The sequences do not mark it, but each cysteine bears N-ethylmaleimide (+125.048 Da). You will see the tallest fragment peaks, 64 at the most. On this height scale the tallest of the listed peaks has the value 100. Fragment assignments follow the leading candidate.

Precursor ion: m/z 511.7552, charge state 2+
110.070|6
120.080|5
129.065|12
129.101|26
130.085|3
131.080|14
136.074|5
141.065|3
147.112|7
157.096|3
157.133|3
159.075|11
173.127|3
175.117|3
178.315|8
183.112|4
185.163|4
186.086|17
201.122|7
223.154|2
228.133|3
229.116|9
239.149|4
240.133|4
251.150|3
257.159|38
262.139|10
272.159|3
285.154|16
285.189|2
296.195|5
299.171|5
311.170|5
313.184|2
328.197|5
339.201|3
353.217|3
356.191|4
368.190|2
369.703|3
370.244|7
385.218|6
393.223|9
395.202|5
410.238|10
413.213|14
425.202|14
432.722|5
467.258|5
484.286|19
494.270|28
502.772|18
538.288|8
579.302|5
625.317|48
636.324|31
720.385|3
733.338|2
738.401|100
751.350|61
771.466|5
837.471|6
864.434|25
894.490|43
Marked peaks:
- y1 +R, 175.117
- y3 +AF, 393.223
- y4 +W, 579.302
- y5 +G, 636.324
- y6 +D, 751.350
- y7 +I, 864.434
- y7²⁺, 432.722
- b2 +SA, 159.075
- b3 +I, 272.159
- y6-H2O, 733.338
- b2-H2O, 141.065
- a2, 131.080
- imm F, 120.080
What it could be:
- SAIDGWAFR (0.99)
Modifications: none
Elemental formula: C47H67N13O13
Error: -2.2 ppm
Bonds covered: 6 of 8
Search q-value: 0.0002
Termini: one end was not made by the enzyme
Order not fixed by the main ion series: S1-A2, A7-F8

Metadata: The study's record names Yarrowia lipolytica and Rhodotorula toruloides. Recorded for this sample: strain: IFO0880; material: cells; method: label-free data-dependent acquisition, Orbitrap Fusion Lumos. Proteolytic enzyme: trypsin. Acquired with HCD fragmentation.